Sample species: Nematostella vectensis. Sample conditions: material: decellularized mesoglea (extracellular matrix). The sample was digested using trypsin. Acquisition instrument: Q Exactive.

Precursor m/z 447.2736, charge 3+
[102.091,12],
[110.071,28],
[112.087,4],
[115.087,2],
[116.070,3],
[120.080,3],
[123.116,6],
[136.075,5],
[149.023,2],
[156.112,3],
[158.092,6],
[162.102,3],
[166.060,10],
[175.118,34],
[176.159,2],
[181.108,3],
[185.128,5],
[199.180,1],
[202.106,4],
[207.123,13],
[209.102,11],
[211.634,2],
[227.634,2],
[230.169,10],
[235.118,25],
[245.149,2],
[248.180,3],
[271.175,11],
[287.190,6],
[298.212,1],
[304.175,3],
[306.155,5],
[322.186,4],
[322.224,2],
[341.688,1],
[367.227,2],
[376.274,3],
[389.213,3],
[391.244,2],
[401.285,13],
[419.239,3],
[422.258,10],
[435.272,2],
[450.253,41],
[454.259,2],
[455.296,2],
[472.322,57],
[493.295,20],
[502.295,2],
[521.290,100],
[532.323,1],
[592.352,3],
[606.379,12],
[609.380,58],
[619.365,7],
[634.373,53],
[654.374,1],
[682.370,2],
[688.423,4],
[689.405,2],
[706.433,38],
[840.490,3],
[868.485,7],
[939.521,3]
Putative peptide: (+229.16)-GYALPHAILR (0.50) or (+229.16)-GYALPHAIIR (0.50)
Measured neutral mass: 1338.799 Da
Explained peaks for the first candidate: 521.290 (b3); 609.380 (y5); 472.322 (y4); 634.373 (b4); 450.253 (b2); 706.433 (y6); 175.118 (y1); 110.071 (imm(H)); 235.118 (int PH); 493.295 (a3); 401.285 (y3); 207.123 (int PH-CO); 606.379 (a4); 271.175 (y2-NH3); 209.102 (int HA); 422.258 (a2); 230.169 (tag ion); 868.485 (b6); 158.092 (y1-NH3); 287.190 (b1); 185.128 (int AL); 136.075 (imm(Y)); 306.155 (int PHA); 322.186 (int HAI); 112.087 (imm(R-NH3)); 419.239 (int ALPH); 840.490 (a6); 939.521 (b7); 592.352 (y5-NH3); 181.108 (int HA-CO); 689.405 (y6-NH3); 455.296 (y4-NH3); 435.272 (int HAIL); 532.323 (int PHAIL); 298.212 (int AIL)